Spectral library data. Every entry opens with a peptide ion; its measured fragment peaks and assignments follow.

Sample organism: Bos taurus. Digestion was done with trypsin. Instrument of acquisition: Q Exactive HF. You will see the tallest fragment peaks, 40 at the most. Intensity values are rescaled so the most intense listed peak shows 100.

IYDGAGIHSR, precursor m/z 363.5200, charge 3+
84.0448 | 7
84.0810 | 11
86.0968 | 100 "imm L/I"
95.0607 | 28
102.0553 | 7
110.0714 | 12 "imm H"
120.0809 | 14
127.0867 | 5
129.1023 | 12
130.0865 | 4
136.0757 | 45 "imm Y"
147.1126 | 8
155.0816 | 4
173.0552 | 6 "internal DG"
173.1284 | 52
175.1188 | 9 "y1"
199.1806 | 11
201.1234 | 9
215.1386 | 4
223.1562 | 4 "internal IH-CO"
234.1447 | 13
249.1599 | 10 "a2"
251.1501 | 11 "internal IH"
262.1508 | 5 "y2"
285.1622 | 4 "y5 2+"
292.1286 | 5
320.6790 | 4 "y6 2+"
345.1971 | 4
346.1801 | 5
346.2251 | 12
349.1901 | 6 "y7 2+"
399.2092 | 13 "y3"
406.7035 | 10 "y8 2+"
525.2660 | 28
569.3157 | 10 "y5"
697.3744 | 4 "y7"
704.2652 | 6
722.2762 | 4
731.2711 | 4
812.4004 | 6 "y8"
Confidence: very strong

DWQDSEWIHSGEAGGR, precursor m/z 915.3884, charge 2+
126.0550 | 13
138.0552 | 23
204.0874 | 21
212.9775 | 18
274.1190 | 24 "a2"
302.1120 | 16 "b2"
633.2926 | 53 "y7"
770.3524 | 100 "y8"
857.8871 | 20 "y15 2+"
883.4411 | 27 "y9"
906.3873 | 17 "parent-H2O 2+"
1069.5175 | 40 "y10"
1285.5941 | 17 "y12"
1286.5748 | 17
1400.6125 | 24 "y13"
1533.1970 | 13
Confidence: strong